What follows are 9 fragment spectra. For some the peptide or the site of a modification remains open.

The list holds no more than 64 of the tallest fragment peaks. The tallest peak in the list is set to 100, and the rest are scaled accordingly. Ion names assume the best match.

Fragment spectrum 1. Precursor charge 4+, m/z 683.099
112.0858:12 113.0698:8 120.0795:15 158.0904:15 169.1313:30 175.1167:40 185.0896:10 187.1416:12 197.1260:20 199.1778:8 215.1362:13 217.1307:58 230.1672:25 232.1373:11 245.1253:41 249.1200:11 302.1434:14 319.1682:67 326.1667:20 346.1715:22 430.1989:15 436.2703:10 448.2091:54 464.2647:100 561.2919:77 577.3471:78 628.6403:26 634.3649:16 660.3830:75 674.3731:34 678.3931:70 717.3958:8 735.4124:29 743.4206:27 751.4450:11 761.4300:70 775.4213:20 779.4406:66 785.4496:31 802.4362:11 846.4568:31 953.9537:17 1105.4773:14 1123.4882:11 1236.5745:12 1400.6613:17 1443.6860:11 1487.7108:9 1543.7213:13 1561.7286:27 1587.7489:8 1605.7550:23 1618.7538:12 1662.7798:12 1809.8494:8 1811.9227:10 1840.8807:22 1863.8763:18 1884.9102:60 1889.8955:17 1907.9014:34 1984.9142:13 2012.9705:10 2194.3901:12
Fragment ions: 112.09: imm R-NH3; 120.08: imm F; 158.09: y1-NH3; 169.13: PV-CO internal; 175.12: y1; 187.14: LT-CO internal; 197.13: PV internal; 215.14: LT internal; 217.13: PF-CO internal; 230.17: tag ion; 232.14: y2; 245.13: PF internal; 249.12: FT internal; 302.14: y3-NH3; 319.17: y3; 346.17: TPF internal; 430.20: y4-H2O; 436.27: a2; 448.21: y4; 464.26: b2; 561.29: y5; 577.35: b3; 660.38: b4-H2O; 674.37: y6; 678.39: b4; 751.45: a5; 761.43: b5-H2O; 775.42: y7; 779.44: b5; 846.46: y8; 1487.71: b11; 1587.75: y15-H2O; 1605.76: y15
Plausible peptides:
1) [TMT6plex]-YALTTPFTPVELPADATLLESGR, carrying a calcium ion in place of two protons (+37.947 Da) at an undetermined site, probability 90%

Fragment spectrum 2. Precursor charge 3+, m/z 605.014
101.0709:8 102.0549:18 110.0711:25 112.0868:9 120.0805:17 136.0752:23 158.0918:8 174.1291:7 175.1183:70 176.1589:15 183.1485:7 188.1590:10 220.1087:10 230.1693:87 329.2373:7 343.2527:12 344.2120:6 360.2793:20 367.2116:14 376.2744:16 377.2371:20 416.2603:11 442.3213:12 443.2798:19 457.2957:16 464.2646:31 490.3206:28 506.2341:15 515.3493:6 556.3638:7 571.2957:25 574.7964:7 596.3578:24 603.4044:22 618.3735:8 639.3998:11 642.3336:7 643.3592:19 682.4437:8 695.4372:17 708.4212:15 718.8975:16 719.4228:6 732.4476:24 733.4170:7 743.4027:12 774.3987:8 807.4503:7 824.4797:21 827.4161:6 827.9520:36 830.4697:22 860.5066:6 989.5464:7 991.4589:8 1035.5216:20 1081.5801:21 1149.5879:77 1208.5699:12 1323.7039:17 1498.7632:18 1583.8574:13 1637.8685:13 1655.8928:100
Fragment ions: 101.07: imm Q; 102.05: imm E; 112.09: imm R-NH3; 120.08: imm F; 136.08: imm Y; 158.09: y1-NH3; 175.12: y1; 230.17: tag ion; 377.24: b1; 490.32: b2; 515.35: y2-NH3; 603.40: b3; 695.44: y3; 718.90: y9(2+); 732.45: b4; 807.45: y4-NH3; 824.48: y4; 860.51: b5; 989.55: b6; 1081.58: y6; 1323.70: y8
Plausible peptides:
1) [TMT6plex]-FILEQEEYK[TMT6plex]R, probability 99%

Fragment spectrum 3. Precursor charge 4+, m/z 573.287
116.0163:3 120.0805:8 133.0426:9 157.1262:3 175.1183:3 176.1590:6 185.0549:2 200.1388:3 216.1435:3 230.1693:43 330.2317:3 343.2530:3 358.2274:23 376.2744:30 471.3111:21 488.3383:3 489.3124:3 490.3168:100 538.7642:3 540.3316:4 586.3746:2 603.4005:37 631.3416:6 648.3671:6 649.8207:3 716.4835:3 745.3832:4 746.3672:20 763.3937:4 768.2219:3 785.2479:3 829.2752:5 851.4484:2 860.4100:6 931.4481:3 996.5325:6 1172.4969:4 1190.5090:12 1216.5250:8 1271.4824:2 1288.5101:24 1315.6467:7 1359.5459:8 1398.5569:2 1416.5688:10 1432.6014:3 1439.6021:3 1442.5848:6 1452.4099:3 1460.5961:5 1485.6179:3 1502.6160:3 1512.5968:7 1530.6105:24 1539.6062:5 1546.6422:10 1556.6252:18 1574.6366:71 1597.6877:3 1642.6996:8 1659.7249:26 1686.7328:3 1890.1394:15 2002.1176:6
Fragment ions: 120.08: imm F; 133.04: imm C(cam); 230.17: tag ion; 330.23: a1; 358.23: b1; 376.27: y1; 471.31: b2; 490.32: y2; 586.37: y3-NH3; 603.40: y3; 631.34: b3; 716.48: y4; 746.37: b4; 860.41: b5; 931.45: b6; 1271.48: b9-NH3; 1288.51: b9; 1359.55: b10; 1432.60: a11; 1442.58: b11-H2O; 1460.60: b11; 1546.64: a12; 1556.63: b12-H2O; 1574.64: b12
Plausible peptides:
1) [TMT6plex]-QLC[Carbamidomethyl]DNAGFDATNILNK[TMT6plex] with a calcium ion in place of two protons (+37.947 Da) (unlocalised), probability 90%

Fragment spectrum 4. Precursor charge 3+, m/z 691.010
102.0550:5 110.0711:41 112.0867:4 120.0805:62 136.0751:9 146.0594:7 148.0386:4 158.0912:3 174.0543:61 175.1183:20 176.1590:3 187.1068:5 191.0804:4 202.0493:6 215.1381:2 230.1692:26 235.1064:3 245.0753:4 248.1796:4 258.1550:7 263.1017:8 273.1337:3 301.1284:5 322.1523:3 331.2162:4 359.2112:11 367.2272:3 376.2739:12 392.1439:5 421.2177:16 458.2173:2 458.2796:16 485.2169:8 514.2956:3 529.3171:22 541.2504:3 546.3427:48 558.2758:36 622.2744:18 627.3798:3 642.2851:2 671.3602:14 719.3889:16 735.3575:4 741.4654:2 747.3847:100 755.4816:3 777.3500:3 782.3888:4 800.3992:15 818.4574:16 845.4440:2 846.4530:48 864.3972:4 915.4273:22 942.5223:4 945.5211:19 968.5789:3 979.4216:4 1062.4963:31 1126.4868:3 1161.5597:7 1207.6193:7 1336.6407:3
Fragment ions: 102.06: imm E; 110.07: imm H; 112.09: imm R-NH3; 120.08: imm F; 136.08: imm Y; 158.09: y1-NH3; 175.12: y1; 230.17: tag ion; 235.11: FD-CO internal; 245.08: DE internal; 258.16: y2-CH4SO; 263.10: FD internal; 273.13: HY-CO internal; 301.13: HY internal; 322.15: y2; 331.22: a1; 359.21: b1; 392.14: FDE internal; 421.22: y3-CH4SO; 458.28: b2; 485.22: y3; 529.32: b3; 558.28: y4-CH4SO; 622.27: y4; 671.36: y5-CH4SO; 719.39: a4; 735.36: y5; 747.38: b4; 800.40: y6-CH4SO; 818.46: a5; 846.45: b5; 864.40: y6; 915.43: y7-CH4SO; 945.52: b6; 979.42: y7; 1062.50: y8-CH4SO; 1126.49: y8; 1161.56: y9-CH4SO; 1207.62: b8
Plausible peptides:
1) [TMT6plex]-EVAW[Dioxidation]VVFDEIHYM[Oxidation]R, probability 90%

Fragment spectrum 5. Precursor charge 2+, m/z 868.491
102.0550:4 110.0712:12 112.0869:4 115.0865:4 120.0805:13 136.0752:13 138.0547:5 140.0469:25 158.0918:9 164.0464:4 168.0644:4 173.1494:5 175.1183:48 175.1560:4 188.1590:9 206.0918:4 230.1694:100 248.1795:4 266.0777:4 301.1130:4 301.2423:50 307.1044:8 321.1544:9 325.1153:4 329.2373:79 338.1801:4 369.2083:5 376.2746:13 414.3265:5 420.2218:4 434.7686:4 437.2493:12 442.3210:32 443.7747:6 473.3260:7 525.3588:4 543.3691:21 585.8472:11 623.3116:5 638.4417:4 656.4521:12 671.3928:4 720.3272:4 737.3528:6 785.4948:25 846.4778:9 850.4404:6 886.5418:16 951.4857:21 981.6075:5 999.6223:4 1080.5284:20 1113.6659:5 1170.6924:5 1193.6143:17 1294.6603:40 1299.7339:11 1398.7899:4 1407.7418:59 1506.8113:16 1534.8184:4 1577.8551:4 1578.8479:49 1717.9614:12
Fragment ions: 102.06: imm E; 112.09: imm R-NH3; 136.08: imm Y; 158.09: y1-NH3; 175.12: y1; 230.17: tag ion; 301.11: NGE internal; 301.24: a1; 321.15: y2-NH3; 329.24: b1; 338.18: y2; 414.33: a2; 420.22: y3-NH3; 437.25: y3; 442.32: b2; 525.36: b3-H2O; 543.37: b3; 623.31: y5; 638.44: b4-H2O; 656.45: b4; 720.33: y6-NH3; 737.35: y6; 785.49: b5; 850.44: y7; 886.54: b6; 951.49: y8; 981.61: b7-H2O; 999.62: b7; 1080.53: y9; 1113.67: b8; 1170.69: b9; 1193.61: y10; 1294.66: y11; 1299.73: b10; 1398.79: b11; 1407.74: y12
Plausible peptides:
1) [TMT6plex]-VITLETLNGEVYR, probability 99%

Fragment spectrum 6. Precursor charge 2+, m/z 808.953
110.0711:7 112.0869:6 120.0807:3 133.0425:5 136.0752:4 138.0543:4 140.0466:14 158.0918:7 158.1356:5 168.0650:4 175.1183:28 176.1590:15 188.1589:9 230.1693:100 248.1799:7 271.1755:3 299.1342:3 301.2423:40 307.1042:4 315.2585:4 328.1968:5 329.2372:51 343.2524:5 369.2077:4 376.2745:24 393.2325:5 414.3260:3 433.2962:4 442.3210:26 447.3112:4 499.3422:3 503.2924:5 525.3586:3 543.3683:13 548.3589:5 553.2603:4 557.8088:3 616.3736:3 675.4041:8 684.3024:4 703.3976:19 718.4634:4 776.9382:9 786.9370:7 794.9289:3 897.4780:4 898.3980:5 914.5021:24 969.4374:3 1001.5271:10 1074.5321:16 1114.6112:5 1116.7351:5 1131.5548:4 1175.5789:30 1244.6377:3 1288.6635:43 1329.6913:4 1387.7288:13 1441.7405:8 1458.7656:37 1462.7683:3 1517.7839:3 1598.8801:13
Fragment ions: 112.09: imm R-NH3; 133.04: imm C(cam); 158.09: y1-NH3; 175.12: y1; 230.17: tag ion; 271.18: y2-NH3; 299.13: PSN internal; 301.24: a1; 328.20: y3-NH3; 329.24: b1; 414.33: a2; 442.32: b2; 503.29: y5; 525.36: b3-H2O; 543.37: b3; 616.37: y6; 675.40: a4; 703.40: b4; 897.48: y9-NH3; 914.50: y9; 1001.53: b7; 1074.53: y10; 1114.61: b8; 1175.58: y11; 1288.66: y12; 1329.69: b11
Plausible peptides:
1) [TMT6plex]-VLTC[Carbamidomethyl]PSNLGTGLR, probability 99%

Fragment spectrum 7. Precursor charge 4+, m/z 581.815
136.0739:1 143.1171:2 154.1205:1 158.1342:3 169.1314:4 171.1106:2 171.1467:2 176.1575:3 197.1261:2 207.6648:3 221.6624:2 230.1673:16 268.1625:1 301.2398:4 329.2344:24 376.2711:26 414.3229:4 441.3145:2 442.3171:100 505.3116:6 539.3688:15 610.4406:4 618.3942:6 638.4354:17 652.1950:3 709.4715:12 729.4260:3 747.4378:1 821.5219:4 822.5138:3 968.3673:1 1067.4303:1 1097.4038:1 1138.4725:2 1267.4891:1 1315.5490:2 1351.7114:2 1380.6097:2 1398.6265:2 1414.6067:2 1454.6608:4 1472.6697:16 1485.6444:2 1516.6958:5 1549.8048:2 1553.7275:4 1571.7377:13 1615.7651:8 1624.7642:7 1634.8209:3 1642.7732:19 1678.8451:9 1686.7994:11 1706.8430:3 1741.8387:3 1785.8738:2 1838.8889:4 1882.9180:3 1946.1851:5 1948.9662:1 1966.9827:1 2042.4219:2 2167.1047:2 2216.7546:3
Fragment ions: 136.07: imm Y; 143.12: VA-CO internal; 169.13: PV-CO internal; 171.11: VA internal; 197.13: PV internal; 230.17: tag ion; 268.16: PVA internal; 301.24: a1; 329.23: b1; 376.27: y1; 414.32: a2; 442.32: b2; 505.31: y2; 539.37: b3; 610.44: a4; 618.39: y3; 638.44: b4; 709.47: b5; 1516.70: y11; 1615.77: y12; 1678.85: a14; 1686.80: y13; 1706.84: b14; 1785.87: y14; 1882.92: y15; 1948.97: b16
Plausible peptides:
1) [TMT6plex]-VIPVAVGNQAYPTELEK[TMT6plex] + a calcium ion in place of two protons (+37.947 Da) (site open), probability 90%

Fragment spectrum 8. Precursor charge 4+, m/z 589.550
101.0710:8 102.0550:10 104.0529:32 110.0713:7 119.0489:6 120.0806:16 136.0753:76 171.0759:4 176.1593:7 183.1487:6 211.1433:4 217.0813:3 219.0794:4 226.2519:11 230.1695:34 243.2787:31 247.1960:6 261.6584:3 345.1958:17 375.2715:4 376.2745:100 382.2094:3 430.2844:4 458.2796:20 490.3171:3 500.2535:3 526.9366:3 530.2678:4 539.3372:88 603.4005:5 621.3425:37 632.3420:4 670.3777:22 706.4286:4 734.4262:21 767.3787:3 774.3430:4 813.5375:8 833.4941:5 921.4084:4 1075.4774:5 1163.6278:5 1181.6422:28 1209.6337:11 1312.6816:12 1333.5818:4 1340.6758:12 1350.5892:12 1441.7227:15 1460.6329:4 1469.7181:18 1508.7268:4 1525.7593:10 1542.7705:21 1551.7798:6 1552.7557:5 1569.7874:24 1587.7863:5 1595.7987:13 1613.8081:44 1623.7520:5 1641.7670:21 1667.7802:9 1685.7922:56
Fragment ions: none
Plausible peptides: no confident match

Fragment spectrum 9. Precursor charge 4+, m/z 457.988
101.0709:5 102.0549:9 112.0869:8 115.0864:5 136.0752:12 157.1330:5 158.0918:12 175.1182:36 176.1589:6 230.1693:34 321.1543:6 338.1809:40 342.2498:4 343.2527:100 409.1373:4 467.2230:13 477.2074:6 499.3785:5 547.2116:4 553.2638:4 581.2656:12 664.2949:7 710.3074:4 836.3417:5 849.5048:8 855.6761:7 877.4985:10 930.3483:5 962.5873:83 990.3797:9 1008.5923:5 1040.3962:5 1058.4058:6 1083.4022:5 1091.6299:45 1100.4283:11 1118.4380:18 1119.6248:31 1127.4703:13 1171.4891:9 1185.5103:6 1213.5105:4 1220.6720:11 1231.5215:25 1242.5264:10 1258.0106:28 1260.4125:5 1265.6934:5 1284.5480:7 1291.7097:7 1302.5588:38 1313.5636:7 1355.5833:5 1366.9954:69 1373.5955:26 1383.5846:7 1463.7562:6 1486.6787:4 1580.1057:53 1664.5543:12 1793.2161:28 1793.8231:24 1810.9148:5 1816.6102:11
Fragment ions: 101.07: imm Q; 102.05: imm E; 112.09: imm R-NH3; 136.08: imm Y; 158.09: y1-NH3; 175.12: y1; 230.17: tag ion; 321.15: y2-NH3; 338.18: y2; 343.25: b1; 409.14: QLE[Cation:Ca] internal; 467.22: y3; 499.38: a3; 581.27: y4; 710.31: y5; 990.38: y7; 1091.63: a8; 1100.43: y8-H2O; 1118.44: y8; 1119.62: b8; 1213.51: y9-H2O; 1231.52: y9; 1284.55: y10-H2O; 1302.56: y10; 1355.58: y11-H2O; 1373.60: y11; 1486.68: y12
Plausible peptides:
1) [TMT6plex]-LLAAIQLEENEYR with a calcium ion in place of two protons (+37.947 Da) (unlocalised), probability 90%

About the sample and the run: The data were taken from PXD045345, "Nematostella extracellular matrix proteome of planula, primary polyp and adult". Source organism: Nematostella vectensis. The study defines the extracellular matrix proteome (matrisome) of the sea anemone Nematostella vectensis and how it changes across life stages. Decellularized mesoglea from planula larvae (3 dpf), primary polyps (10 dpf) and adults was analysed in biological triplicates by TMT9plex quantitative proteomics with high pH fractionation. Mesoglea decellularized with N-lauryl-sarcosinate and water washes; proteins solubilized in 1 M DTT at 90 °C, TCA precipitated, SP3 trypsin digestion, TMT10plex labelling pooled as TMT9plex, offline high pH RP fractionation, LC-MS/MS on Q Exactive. The digest was prepared with trypsin. The measurements were made on Q Exactive.